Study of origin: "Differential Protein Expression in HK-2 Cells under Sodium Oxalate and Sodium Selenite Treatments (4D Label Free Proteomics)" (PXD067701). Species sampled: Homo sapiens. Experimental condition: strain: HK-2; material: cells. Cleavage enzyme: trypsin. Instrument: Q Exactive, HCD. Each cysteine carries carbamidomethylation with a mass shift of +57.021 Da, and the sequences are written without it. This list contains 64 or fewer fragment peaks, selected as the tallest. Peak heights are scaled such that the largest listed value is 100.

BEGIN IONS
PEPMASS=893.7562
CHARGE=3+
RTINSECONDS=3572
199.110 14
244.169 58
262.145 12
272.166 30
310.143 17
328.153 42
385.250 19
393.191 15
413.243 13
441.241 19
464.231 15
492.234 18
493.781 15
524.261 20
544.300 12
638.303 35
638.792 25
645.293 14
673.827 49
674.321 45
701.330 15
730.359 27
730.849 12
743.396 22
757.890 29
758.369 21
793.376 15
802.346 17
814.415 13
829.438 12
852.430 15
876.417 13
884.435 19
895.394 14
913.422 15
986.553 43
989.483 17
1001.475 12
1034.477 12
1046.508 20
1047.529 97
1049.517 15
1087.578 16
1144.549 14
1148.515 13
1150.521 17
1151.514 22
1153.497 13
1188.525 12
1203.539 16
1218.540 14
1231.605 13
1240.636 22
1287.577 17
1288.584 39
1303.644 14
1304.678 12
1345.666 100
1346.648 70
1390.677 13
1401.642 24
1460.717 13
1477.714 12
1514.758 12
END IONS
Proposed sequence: PSAHASQSFCESSSETPFHFTLPK, probability 90%
Error: +14.8 ppm
Explained intensity: 29%
Backbone bonds with an ion: 9 of 23
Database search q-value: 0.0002
Protein's organism: Homo sapiens
Order not shown by the fragments: P1-H4, S6-F9, C10-E11, S14-E15, P17-L22, P23-K24
Annotation: [(244.169, "y2"), (986.553, "y8"), (328.153, "int(ETP)"), (730.359, "y13-H2O²⁺"), (743.396, "int(PFHFTL)"), (310.143, "int(ETP-H2O)"), (1203.539, "y21-H2O²⁺"), (1087.578, "y9"), (493.781, "y8²⁺"), (393.191, "b4"), (913.422, "b9"), (464.231, "b5"), (1303.644, "y11"), (895.394, "b9-H2O"), (1218.540, "b22²⁺"), (1153.497, "b21-NH3²⁺"), (1390.677, "y12"), (1460.717, "y13-NH3"), (1477.714, "y13"), (730.849, "y13-NH3²⁺"), (544.300, "y9²⁺")]